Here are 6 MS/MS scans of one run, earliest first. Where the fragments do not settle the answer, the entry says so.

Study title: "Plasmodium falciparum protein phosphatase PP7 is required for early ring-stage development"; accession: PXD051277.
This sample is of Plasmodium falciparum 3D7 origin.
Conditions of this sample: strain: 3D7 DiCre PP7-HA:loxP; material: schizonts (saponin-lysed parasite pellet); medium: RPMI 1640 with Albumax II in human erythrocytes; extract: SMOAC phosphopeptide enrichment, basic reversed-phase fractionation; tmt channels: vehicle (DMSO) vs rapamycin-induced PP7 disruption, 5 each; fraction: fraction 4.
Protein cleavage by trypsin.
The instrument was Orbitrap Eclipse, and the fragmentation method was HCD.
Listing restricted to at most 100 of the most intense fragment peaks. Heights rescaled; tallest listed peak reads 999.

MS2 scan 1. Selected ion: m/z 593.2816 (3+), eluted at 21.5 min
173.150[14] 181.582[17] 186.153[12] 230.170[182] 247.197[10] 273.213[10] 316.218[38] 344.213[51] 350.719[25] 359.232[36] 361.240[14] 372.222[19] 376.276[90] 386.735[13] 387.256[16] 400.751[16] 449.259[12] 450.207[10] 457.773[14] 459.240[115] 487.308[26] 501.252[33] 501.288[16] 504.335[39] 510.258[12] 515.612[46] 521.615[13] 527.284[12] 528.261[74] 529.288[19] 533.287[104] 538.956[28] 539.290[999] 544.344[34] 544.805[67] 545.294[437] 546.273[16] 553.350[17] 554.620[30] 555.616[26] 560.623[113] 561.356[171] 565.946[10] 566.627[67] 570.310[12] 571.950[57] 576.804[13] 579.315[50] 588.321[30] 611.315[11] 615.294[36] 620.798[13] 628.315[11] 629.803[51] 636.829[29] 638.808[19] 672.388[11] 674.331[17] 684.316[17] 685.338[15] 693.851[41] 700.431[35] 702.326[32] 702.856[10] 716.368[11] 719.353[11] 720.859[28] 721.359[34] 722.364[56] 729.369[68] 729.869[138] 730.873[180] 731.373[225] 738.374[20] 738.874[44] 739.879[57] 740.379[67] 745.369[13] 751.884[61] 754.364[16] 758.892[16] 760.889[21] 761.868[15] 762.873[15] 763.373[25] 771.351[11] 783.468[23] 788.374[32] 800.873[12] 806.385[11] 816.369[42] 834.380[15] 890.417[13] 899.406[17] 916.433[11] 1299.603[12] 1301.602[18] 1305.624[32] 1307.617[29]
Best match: (+229.16)-NDS(+79.97)SSNM(+15.99)RGQK(+229.16) (confidence 0.60) / (+229.16)-NDSS(+79.97)SNM(+15.99)RGQK(+229.16) (confidence 0.35)
Too few site-determining ions to place the modification firmly.
Identified fragments under the best match: intact tag (230.170), a1 (316.218), b1 (344.213), y4-NH3++ (350.719), y4++ (359.232), y1 (376.276), b2 (459.240), y2-NH3 (487.308), y7-CH4SO++ (501.288), y2 (504.335), b3-H3PO4 (528.261), y7++ (533.287), y8-CH4SO++ (544.805), p-H3PO4+++ (560.623), y3 (561.356), p-CH4SO+++ (571.950), y8++ (576.804), y9-H3PO4++ (611.315), b4-H3PO4 (615.294), y4-NH3 (700.431), b5-H3PO4 (702.326), b6-H3PO4 (816.369)

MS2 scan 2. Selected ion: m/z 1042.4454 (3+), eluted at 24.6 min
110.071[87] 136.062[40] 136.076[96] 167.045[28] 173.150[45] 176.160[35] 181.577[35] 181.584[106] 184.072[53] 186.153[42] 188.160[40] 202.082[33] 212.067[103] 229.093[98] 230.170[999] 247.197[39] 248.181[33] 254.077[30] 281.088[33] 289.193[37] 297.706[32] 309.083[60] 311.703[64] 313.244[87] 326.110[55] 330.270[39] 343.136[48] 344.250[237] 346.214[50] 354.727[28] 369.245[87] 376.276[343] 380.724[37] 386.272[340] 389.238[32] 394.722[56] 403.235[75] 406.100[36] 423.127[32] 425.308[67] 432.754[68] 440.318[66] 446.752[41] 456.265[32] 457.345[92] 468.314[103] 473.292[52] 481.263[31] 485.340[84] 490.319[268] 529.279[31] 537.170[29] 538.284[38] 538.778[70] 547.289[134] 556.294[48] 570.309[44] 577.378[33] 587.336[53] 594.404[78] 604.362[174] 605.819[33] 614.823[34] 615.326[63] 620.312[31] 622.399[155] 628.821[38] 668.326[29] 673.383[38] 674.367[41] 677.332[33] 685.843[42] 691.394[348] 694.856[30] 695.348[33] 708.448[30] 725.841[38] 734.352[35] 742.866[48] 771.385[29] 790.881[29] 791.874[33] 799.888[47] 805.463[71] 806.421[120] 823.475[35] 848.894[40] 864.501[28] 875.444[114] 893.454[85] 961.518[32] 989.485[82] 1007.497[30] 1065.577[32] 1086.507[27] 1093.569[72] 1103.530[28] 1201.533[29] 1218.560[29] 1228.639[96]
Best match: (+229.16)-RVHS(+79.97)NSSNYNNNNNNNS(+79.97)DSNNK(+229.16) (confidence 0.95)
Identified fragments: immonium H (110.071), immonium Y (136.076), int NS-H2O (184.072), int NS (202.082), int NN (229.093), intact tag (230.170), b3++ (311.703), int NNN (343.136), b4-H3PO4++ (346.214), y1 (376.276), b1 (386.272), b5-H3PO4++ (403.235), b6-H3PO4++ (446.752), a2 (457.345), b2-NH3 (468.314), y2-NH3 (473.292), b2 (485.340), y2 (490.319), b8-H3PO4++ (547.289), y3-NH3 (587.336), a3 (594.404), y3 (604.362), b3 (622.399), b9-H3PO4++ (628.821), y4-H2O (673.383), y4-NH3 (674.367), b10-H3PO4++ (685.843), y4 (691.394), b11-H3PO4++ (742.866), b4-H2O (771.385), b12-H3PO4++ (799.888), b5-H3PO4 (805.463), y5 (806.421), y6-H3PO4 (875.444), y7-H3PO4 (989.485), b8-H3PO4 (1093.569), y8-H3PO4 (1103.530)

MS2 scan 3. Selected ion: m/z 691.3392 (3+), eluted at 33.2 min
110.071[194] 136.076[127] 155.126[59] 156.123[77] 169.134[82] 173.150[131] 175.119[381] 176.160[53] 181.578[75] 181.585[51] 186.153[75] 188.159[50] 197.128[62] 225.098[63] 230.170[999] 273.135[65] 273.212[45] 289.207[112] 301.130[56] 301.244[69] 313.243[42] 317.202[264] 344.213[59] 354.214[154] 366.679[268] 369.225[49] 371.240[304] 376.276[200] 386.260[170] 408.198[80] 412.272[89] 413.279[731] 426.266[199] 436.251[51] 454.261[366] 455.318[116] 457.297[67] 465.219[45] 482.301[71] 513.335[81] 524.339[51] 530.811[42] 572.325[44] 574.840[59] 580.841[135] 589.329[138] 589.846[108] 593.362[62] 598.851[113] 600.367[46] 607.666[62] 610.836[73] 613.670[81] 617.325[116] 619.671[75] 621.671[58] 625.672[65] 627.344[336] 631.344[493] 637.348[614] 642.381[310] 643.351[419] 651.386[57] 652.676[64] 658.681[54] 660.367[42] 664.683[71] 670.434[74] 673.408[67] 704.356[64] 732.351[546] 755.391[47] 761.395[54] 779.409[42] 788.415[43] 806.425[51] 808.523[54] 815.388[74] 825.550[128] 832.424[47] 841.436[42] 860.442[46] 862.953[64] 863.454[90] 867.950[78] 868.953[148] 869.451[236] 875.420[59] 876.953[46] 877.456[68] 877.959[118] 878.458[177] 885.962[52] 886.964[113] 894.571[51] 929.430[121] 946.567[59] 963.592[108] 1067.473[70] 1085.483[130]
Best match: (+229.16)-SHYDM(+15.99)NSS(+79.97)PK(+229.16)PVR (confidence 0.95)
Identified fragments: immonium H (110.071), immonium Y (136.076), y1 (175.119), intact tag (230.170), a1 (289.207), b1 (317.202), y3-NH3 (354.214), b4++ (366.679), y3 (371.240), y5++ (413.279), a2 (426.266), b2-H2O (436.251), b2 (454.261), a3 (589.329), b3 (617.325), p-H3PO4+++ (658.681), a4 (704.356), b4 (732.351), y5-NH3 (808.523), b5-CH4SO (815.388), y5 (825.550), y6-H3PO4 (894.571), b6-CH4SO (929.430)

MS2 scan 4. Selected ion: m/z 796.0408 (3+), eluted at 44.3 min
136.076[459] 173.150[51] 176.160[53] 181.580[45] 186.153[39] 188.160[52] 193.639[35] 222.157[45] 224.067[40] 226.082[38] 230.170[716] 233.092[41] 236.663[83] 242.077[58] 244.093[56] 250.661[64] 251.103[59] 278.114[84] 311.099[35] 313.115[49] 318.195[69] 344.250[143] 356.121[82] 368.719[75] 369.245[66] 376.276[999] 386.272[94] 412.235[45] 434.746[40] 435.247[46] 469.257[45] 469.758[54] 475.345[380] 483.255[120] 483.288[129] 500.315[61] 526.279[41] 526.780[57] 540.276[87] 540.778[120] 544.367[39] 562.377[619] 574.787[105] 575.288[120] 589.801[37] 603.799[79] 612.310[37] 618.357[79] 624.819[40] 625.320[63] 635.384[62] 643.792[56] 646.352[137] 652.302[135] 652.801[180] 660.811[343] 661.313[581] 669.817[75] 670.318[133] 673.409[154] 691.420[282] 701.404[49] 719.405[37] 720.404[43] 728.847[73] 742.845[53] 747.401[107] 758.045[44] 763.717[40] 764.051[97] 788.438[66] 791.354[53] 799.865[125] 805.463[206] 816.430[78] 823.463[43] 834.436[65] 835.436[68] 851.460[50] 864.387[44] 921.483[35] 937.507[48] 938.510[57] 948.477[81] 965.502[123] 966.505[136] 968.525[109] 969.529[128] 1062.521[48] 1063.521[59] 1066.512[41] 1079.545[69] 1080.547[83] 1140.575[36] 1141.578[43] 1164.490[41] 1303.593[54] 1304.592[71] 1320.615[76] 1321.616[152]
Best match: (+229.16)-RNYTSNNS(+79.97)GDYNESVK(+229.16) (confidence 0.99)
Identified fragments: immonium Y (136.076), b1++ (193.639), int NE-H2O (226.082), intact tag (230.170), int NE (244.093), b2++ (250.661), int NY (278.114), y1 (376.276), b1 (386.272), y2 (475.345), b6++ (483.255), b2-NH3 (483.288), b2 (500.315), b7++ (540.276), y3-H2O (544.367), y3 (562.377), b8-H3PO4++ (574.787), b8-H3PO4++ M+1 (575.288), a3 (635.384), b3-NH3 (646.352), b10-H3PO4++ (660.811), y4-H2O (673.409), y4 (691.420), b4-NH3 (747.401), y5-NH3 (788.438), y5 (805.463), a5 (823.463), b5-NH3 (834.436), b5-NH3 M+1 (835.436), b5 (851.460), a6 (937.507), b6-NH3 (948.477), b6 (965.502), b6 M+1 (966.505), y6 (968.525), y6 M+1 (969.529), b7-NH3 (1062.521), b7-NH3 M+1 (1063.521), b7 (1079.545), b7 M+1 (1080.547), y8 (1140.575), y8 M+1 (1141.578), b10-H3PO4 (1320.615)

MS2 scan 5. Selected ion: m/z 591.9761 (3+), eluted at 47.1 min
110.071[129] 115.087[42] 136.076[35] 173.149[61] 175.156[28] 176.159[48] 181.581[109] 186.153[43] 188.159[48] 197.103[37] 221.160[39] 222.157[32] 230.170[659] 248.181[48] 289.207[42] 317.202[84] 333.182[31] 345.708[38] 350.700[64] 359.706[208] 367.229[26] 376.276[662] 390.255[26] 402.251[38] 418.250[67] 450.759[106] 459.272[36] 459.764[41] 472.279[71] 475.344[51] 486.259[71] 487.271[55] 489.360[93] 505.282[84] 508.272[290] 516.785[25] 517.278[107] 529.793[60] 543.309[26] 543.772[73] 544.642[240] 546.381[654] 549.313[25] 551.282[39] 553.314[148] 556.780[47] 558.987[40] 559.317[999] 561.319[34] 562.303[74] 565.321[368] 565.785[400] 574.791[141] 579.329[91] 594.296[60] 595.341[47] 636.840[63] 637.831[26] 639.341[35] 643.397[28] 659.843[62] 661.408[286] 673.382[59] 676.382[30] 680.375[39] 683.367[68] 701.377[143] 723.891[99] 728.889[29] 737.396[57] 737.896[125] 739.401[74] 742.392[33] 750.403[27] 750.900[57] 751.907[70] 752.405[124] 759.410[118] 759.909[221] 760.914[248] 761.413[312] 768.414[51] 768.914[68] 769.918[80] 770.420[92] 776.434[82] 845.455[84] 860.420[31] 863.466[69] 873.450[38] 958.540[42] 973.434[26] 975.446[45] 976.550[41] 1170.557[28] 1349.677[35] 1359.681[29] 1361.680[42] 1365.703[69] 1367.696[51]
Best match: (+229.16)-STSGRLS(+79.97)DDGIK(+229.16) (confidence 0.95)
Identified fragments: intact tag (230.170), a1 (289.207), b1 (317.202), b5-H2O++ (350.700), b5++ (359.706), y1 (376.276), a2 (390.255), b2 (418.250), b7-H3PO4++ (450.759), b3-H2O (487.271), y2 (489.360), b3 (505.282), b8-H3PO4++ (508.272), y3 (546.381), p-H3PO4+++ (559.317), b4 (562.303), b9-H3PO4++ (565.785), b10-H3PO4++ (594.296), y4-H2O (643.397), y4 (661.408), y11-H3PO4++ (680.375), b5-NH3 (701.377), y5-NH3 (759.410), y5 (776.434), y6-H3PO4 (845.455), y7-H3PO4 (958.540)

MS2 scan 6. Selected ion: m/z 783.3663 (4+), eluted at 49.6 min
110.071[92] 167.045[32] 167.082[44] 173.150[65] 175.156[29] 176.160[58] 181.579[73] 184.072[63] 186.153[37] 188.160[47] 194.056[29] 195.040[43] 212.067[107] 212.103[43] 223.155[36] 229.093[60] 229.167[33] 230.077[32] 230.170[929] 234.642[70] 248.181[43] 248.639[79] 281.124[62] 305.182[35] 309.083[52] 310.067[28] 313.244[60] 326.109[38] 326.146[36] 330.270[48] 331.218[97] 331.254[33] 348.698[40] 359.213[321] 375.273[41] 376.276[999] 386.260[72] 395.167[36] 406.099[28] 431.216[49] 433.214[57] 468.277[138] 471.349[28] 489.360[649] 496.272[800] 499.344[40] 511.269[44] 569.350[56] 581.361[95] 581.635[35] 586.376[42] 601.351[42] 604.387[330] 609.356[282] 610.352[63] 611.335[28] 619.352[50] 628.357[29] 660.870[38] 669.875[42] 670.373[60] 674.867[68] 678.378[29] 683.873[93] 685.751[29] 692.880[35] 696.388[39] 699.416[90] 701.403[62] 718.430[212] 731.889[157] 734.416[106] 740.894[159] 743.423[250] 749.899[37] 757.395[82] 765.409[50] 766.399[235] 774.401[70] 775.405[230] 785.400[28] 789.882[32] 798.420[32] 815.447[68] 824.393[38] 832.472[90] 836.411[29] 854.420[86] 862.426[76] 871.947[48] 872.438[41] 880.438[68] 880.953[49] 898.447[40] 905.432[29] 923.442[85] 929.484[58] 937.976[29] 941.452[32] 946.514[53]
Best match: (+229.16)-EHISS(+79.97)DK(+229.16)ENS(+79.97)PNNNNNNDLK(+229.16) (confidence 0.98)
Identified fragments: immonium H (110.071), int PN (212.103), int NN (229.093), int ND (230.077), intact tag (230.170), b2++ (248.639), b3++ (305.182), int PNN (326.146), a1 (331.218), b4++ (348.698), b1 (359.213), y1 (376.276), a2 (468.277), y2-H2O (471.349), y2 (489.360), b2 (496.272), a3 (581.361), y3-H2O (586.376), int K(+229.16)EN (601.351), y3 (604.387), b3 (609.356), b7-H3PO4++ (619.352), b4-H2O (678.378), b8-H3PO4++ (683.873), b4 (696.388), y4-NH3 (701.403), y4 (718.430), b9-H3PO4++ (740.894), b5-H3PO4 (765.409), b9++ (789.882), y5-NH3 (815.447), b10-H3PO4++ (824.393), y5 (832.472), b6-H3PO4 (880.438), y6-NH3 (929.484), y6 (946.514)